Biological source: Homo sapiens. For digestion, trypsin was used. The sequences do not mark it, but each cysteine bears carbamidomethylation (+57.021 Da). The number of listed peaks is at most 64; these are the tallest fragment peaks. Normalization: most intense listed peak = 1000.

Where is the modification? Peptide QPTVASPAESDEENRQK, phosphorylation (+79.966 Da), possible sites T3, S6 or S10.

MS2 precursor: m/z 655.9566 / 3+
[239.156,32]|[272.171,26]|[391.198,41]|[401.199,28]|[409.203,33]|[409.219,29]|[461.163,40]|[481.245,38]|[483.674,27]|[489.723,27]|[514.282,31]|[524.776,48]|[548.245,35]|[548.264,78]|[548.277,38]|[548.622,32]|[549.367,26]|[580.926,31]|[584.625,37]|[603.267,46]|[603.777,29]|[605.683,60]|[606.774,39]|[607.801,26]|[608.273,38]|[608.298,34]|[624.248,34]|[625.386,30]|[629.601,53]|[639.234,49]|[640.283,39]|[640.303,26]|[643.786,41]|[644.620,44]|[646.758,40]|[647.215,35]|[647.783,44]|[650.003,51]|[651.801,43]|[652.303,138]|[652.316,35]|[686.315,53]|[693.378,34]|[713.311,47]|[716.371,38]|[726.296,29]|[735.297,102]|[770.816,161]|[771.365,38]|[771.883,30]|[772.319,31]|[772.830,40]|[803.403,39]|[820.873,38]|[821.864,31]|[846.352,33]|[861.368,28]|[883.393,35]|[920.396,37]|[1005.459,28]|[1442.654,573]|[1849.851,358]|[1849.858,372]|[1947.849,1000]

On the basis of y12²⁺ at 735.297 and y13²⁺ at 770.816, the site that fits is S6, not T3. y10²⁺ at 603.267, y11²⁺ at 651.801 and y8 at 1005.459 can be matched with the modification on S6, but not with it on S10. Position of the modification: S6. Written out: QPTVAS[Phospho]PAESDEENRQK.

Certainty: very strong
Peak annotations:
409.20 b4-NH3
603.27 y10²⁺
651.80 y11²⁺
686.32 y12-H3PO4²⁺
726.30 y12-H2O²⁺
735.30 y12²⁺
770.82 y13²⁺
771.37 y14-H3PO4²⁺
803.40 y6
846.35 b15²⁺
1005.46 y8
1442.65 y13-H3PO4